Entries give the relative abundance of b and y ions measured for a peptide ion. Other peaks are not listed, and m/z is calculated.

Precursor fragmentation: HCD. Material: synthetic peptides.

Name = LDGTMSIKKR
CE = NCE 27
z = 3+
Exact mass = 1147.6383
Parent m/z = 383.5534
- 175.119;100 (y1)
- 229.118;90 (b2)
- 303.214;50 (y2)
- 316.216;50 (y5++)
- 381.736;150 (y6++)
- 431.309;120 (y3)
- 432.260;90 (y7++)
- 460.771;739 (y8++)
- 518.284;999 (y9++)
- 544.393;90 (y4)
- 631.425;250 (y5)
- 762.465;110 (y6)
//

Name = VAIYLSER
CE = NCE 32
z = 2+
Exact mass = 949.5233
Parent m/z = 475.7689
- 171.113;549 (b2)
- 175.119;190 (y1)
- 284.197;130 (b3)
- 304.162;30 (y2)
- 334.174;30 (y5++)
- 390.716;10 (y6++)
- 391.194;280 (y3)
- 447.260;10 (b4)
- 504.278;629 (y4)
- 667.341;999 (y5)
- 780.425;529 (y6)
- 851.462;280 (y7)
//

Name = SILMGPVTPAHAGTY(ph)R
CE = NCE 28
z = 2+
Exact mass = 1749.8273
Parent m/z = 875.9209
- 175.119;70 (y1)
- 201.123;529 (b2)
- 314.207;779 (b3)
- 418.149;40 (y2)
- 445.248;90 (b4)
- 476.705;120 (y8++)
- 502.269;90 (b5)
- 527.229;200 (y9++)
- 576.218;190 (y4)
- 625.290;480 (y11++)
- 647.255;210 (y5)
- 653.801;729 (y12++)
- 719.321;390 (y13++)
- 775.863;380 (y14++)
- 784.314;170 (y6)
- 855.351;100 (y7)
- 952.404;999 (y8)
- 1053.451;390 (y9)
- 1104.587;30 (b11)
- 1152.520;90 (y10)
- 1175.624;30 (b12)
- 1249.573;529 (y11)
- 1306.594;589 (y12)
- 1437.635;200 (y13)
//

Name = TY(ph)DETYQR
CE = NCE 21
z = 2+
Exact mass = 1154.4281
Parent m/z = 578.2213
- 175.119;220 (y1)
- 303.178;230 (y2)
- 345.085;869 (b2)
- 460.112;240 (b3)
- 466.241;330 (y3)
- 527.698;40 (y7++)
- 567.289;450 (y4)
- 589.154;280 (b4)
- 690.202;140 (b5)
- 696.331;220 (y5)
- 811.358;999 (y6)
- 853.265;50 (b6)
- 981.324;60 (b7)
- 1054.388;170 (y7)
//

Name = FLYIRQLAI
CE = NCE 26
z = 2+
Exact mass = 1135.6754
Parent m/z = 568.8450
- 132.102;100 (y1)
- 203.139;120 (y2)
- 261.160;340 (b2)
- 411.237;60 (b6++)
- 424.223;60 (b3)
- 438.769;60 (y7++)
- 467.779;60 (b7++)
- 503.298;30 (b8++)
- 600.383;110 (y5)
- 693.408;20 (b5)
- 713.467;210 (y6)
- 821.467;60 (b6)
- 876.530;999 (y7)
- 934.551;210 (b7)
- 989.614;90 (y8)
- 1005.588;140 (b8)
//

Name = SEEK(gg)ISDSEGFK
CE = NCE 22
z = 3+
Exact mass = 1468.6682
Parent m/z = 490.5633
- 147.113;30 (y1)
- 217.082;430 (b2)
- 284.142;30 (y5++)
- 294.181;20 (y2)
- 294.635;70 (b4++)
- 341.656;30 (y6++)
- 346.124;60 (b3)
- 351.177;70 (b5++)
- 351.203;60 (y3)
- 385.172;200 (y7++)
- 394.693;140 (b6++)
- 441.714;60 (y8++)
- 452.206;60 (b7++)
- 480.245;80 (y4)
- 495.722;10 (b8++)
- 562.783;160 (y9++)
- 567.277;290 (y5)
- 588.262;260 (b4)
- 627.304;509 (y10++)
- 682.304;470 (y6)
- 691.825;50 (y11++)
- 701.346;190 (b5)
- 769.336;999 (y7)
- 788.378;20 (b6)
- 882.420;120 (y8)
- 903.405;20 (b7)
//

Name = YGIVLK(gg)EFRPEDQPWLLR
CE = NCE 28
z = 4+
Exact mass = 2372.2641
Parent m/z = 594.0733
- 175.119;100 (y1)
- 201.147;50 (y3++)
- 221.092;140 (b2)
- 288.203;170 (y2)
- 334.176;250 (b3)
- 342.713;879 (y5++)
- 401.287;639 (y3)
- 433.245;150 (b4)
- 521.272;50 (b12+++)
- 546.329;80 (b5)
- 563.958;70 (b13+++)
- 587.366;549 (y4)
- 609.988;80 (y13+++)
- 610.843;70 (b9++)
- 647.683;110 (y14+++)
- 655.354;50 (y10++)
- 680.706;70 (y15+++)
- 684.419;999 (y5)
- 718.400;80 (y16+++)
- 723.891;40 (b11++)
- 728.888;90 (y11++)
- 737.408;40 (y17+++)
- 781.404;320 (b12++)
- 793.410;220 (y12++)
- 812.478;40 (y6)
- 845.433;559 (b13++)
- 914.479;60 (y13++)
- 917.509;50 (b7)
- 971.021;60 (y14++)
- 1220.679;70 (b9)
//

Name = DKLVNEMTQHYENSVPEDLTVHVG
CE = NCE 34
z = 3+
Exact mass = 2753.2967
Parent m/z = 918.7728
- 175.108;30 (y2)
- 244.129;549 (b2)
- 312.167;999 (y3)
- 357.213;480 (b3)
- 411.235;160 (y4)
- 456.282;220 (b4)
- 483.748;100 (y9++)
- 512.283;90 (y5)
- 570.325;20 (b5)
- 598.790;120 (b10++)
- 625.367;70 (y6)
- 680.322;60 (b11++)
- 699.367;40 (b6)
- 740.394;40 (y7)
- 744.843;110 (b12++)
- 801.865;100 (b13++)
- 830.408;40 (b7)
- 845.380;100 (b14++)
- 848.402;20 (y15++)
- 869.436;30 (y8)
- 894.915;70 (b15++)
- 931.455;20 (b8)
- 966.489;480 (y9)
- 1059.514;70 (b9)
- 1196.573;60 (b10)
- 1266.632;20 (y12)
- 1395.675;20 (y13)
//

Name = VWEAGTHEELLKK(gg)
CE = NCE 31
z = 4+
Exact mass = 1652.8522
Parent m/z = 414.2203
- 131.081;60 (y1++)
- 261.156;599 (y1)
- 286.155;589 (b2)
- 371.208;190 (y8+++)
- 389.251;440 (y2)
- 415.198;60 (b3)
- 502.335;200 (y3)
- 505.785;420 (y7++)
- 556.309;999 (y8++)
- 584.820;360 (y9++)
- 615.419;120 (y4)
- 620.338;849 (y10++)
- 684.859;549 (y11++)
- 744.461;210 (y5)
- 873.504;190 (y6)
- 1010.563;50 (y7)
//

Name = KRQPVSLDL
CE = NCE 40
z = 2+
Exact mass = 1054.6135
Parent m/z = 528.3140
- 132.102;699 (y1)
- 247.129;999 (y2)
- 255.661;140 (b4++)
- 285.203;410 (b2)
- 305.195;210 (b5++)
- 348.711;290 (b6++)
- 360.213;40 (y3)
- 405.253;190 (b7++)
- 413.262;460 (b3)
- 462.767;490 (b8++)
- 510.315;140 (b4)
- 609.383;849 (b5)
- 643.366;40 (y6)
- 696.415;789 (b6)
- 809.499;360 (b7)
- 924.526;739 (b8)
- 927.526;70 (y8)
//

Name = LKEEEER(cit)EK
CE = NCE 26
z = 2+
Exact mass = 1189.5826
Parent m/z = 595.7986
- 147.113;60 (y1)
- 242.186;569 (b2)
- 276.155;180 (y2)
- 371.229;90 (b3)
- 500.271;60 (b4)
- 539.257;579 (y8++)
- 562.283;60 (y4)
- 629.314;70 (b5)
- 691.326;70 (y5)
- 820.368;230 (y6)
- 949.411;999 (y7)
//

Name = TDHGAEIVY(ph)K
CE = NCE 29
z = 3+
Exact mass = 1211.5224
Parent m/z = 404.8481
- 147.113;180 (y1)
- 241.603;20 (b5++)
- 245.109;50 (y3++)
- 301.651;20 (y4++)
- 306.125;20 (b6++)
- 354.141;100 (b3)
- 390.142;999 (y2)
- 411.162;100 (b4)
- 482.199;260 (b5)
- 489.211;739 (y3)
- 602.295;150 (y4)
- 611.242;539 (b6)
- 724.326;90 (b7)
//

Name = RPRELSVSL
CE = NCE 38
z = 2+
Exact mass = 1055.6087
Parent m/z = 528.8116
- 132.102;460 (y1)
- 219.134;999 (y2)
- 254.161;150 (b2)
- 270.156;380 (b4++)
- 326.698;120 (b5++)
- 370.214;589 (b6++)
- 402.235;30 (y7++)
- 410.262;100 (b3)
- 419.748;270 (b7++)
- 463.264;679 (b8++)
- 652.389;60 (b5)
- 739.421;70 (b6)
- 803.462;140 (y7)
- 838.489;100 (b7)
- 900.515;509 (y8)
//

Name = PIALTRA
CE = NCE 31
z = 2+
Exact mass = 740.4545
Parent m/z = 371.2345
- 211.144;100 (b2)
- 246.156;10 (y2)
- 282.181;30 (b3)
- 347.204;40 (y3)
- 460.288;340 (y4)
- 531.325;999 (y5)
- 644.409;500 (y6)
//